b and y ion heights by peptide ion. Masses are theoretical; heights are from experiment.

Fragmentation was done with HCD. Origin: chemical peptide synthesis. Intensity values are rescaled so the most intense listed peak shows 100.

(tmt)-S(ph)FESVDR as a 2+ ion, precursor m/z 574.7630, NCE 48
175.119	100	y1
290.146	6	y2
389.214	4	y3
397.169	4	b1
476.246	16	y4
605.289	5	y5
673.280	2	b3
752.357	3	y6

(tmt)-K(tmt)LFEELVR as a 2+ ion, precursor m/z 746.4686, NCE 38
175.119	89	y1
274.187	8	y2
387.271	34	y3
488.815	22	b4++
516.314	35	y4
553.337	100	b5++
587.428	25	b1
609.879	51	b6++
645.357	3	y5
659.413	23	b7++
700.512	9	b2
792.425	7	y6
847.581	5	b3
905.509	13	y7
976.623	11	b4
1105.666	21	b5
1218.750	9	b6
1317.818	13	b7

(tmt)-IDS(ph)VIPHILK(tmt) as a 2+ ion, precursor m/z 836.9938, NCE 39
343.254	23	b1
376.276	72	y1
418.781	5	y5++
458.281	51	b2
489.360	57	y2
602.444	27	y3
836.556	100	y5
949.640	6	y6
1048.708	4	y7

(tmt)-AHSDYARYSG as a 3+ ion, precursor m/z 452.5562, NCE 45
163.071	6	y2
219.637	34	b2++
263.153	8	b3++
301.207	100	b1
320.666	20	b4++
326.135	4	y3
402.198	2	b5++
438.266	22	b2
482.236	6	y4
525.298	1	b3
553.273	18	y5
640.325	8	b4
716.336	18	y6
831.363	4	y7
918.395	3	y8

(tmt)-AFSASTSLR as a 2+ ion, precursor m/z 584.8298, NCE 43
175.119	100	y1
288.203	16	y2
301.207	41	b1
375.235	6	y3
448.276	20	b2
476.283	4	y4
535.308	31	b3
563.315	8	y5
606.345	33	b4
634.352	7	y6
693.377	23	b5
721.384	12	y7
794.425	10	b6
868.452	15	y8
881.457	10	b7